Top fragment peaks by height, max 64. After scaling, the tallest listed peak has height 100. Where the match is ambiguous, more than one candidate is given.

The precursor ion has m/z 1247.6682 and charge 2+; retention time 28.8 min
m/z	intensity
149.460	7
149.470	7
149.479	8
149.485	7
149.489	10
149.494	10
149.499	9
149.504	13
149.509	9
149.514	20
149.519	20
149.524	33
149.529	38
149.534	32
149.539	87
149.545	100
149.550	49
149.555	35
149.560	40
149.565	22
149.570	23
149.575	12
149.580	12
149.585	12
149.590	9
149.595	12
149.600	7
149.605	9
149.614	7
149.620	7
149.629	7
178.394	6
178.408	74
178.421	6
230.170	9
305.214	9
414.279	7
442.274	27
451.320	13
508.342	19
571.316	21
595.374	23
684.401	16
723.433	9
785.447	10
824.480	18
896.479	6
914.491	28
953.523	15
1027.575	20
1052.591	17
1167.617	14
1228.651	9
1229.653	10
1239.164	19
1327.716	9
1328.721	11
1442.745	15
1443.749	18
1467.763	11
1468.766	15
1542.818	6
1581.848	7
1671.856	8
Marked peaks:
* 451.32 = y(1) +K(tmtpro)
* 508.34 = y(2) +G
* 595.37 = y(3) +S
* 723.43 = y(4) +Q
* 824.48 = y(5) +T
* 953.52 = y(6) +E
* 1052.59 = y(7) +V
* 1167.62 = y(8) +D
* 1467.76 = y(11) +SNV
* 442.27 = b(1) +(tmtpro)-H
* 571.32 = b(2) +E
* 684.40 = b(3) +L
* 785.45 = b(4) +T
* 914.49 = b(5) +E
* 1027.58 = b(6) +I
* 1228.65 = b(8) +SN
* 1327.72 = b(9) +V
* 1442.75 = b(10) +D
* 896.48 = b(5)-H2O
* 414.28 = a(1)
* 1239.16 = parent-NH3(2+)
* 305.21 = intact tag
* 1229.65 = b(8) iso1
* 1328.72 = b(9) iso1
* 1443.75 = b(10) iso1
* 1468.77 = y(11) iso1
Top candidate: (tmtpro)-HELTEISNVDVETQSGK(tmtpro) 0.99
Matched intensity: 33%; Cleavages seen: 15 of 16; Protein match: Neuroblast differentiation-associated protein AHNAK (AHNAK, Q09666); Stretches of unproven order: S7-N8

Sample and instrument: The sample was sourced from Homo sapiens. Sample details: strain: HCT116; material: cell lysate; extract: soluble fraction after 48-58 °C heat gradient; multiplexed treatments: water control, O-acetyl-ADP-ribose, ADP-ribose, nicotinamide, NAD, AMP (1 mM each). Digested with trypsin. For these measurements the instrument was Orbitrap Fusion Lumos and fragmentation was done by HCD.